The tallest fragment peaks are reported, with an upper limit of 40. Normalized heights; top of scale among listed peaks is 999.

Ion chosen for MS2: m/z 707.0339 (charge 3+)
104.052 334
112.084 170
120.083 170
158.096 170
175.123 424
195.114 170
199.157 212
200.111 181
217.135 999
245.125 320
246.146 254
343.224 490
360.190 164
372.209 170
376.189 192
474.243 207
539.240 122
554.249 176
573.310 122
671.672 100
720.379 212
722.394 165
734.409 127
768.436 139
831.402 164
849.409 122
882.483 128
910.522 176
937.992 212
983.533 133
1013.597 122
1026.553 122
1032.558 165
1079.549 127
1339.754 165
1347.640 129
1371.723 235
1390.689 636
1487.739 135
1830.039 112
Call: MLISQRPTITEEFVNNAR (fairly high, 90%)
Mass error: -4.4 ppm; Share of listed intensity explained: 39%; Protein: DNA-directed RNA polymerase subunit alpha (rpoA, Q8NSV2); Position in protein: 1-18; Protein's organism: Corynebacterium glutamicum; Residues the ladder does not order: M1-L2, I3-Q5, P7-E11, F13-V14, N15-R18
Peak assignments: imm(M) (104.052), imm(F) (120.083), a2 (217.135), internal EFV (376.189), y4 (474.243), b5 (573.310), y6 (720.379), y7-H2O (831.402), y7 (849.409), y16^2 (937.992), y12 (1390.689)

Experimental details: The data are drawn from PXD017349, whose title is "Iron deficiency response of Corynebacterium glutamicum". Sample source (organism): Corynebacterium glutamicum ATCC 13032. Recorded for this sample: strain: ATCC 13032; genotype: wild type; material: cells; medium: glucose minimal medium; time: late exponential phase; treatment: regular iron; dose: 36 µM iron. Digest: trypsin. MS used: TripleTOF 6600.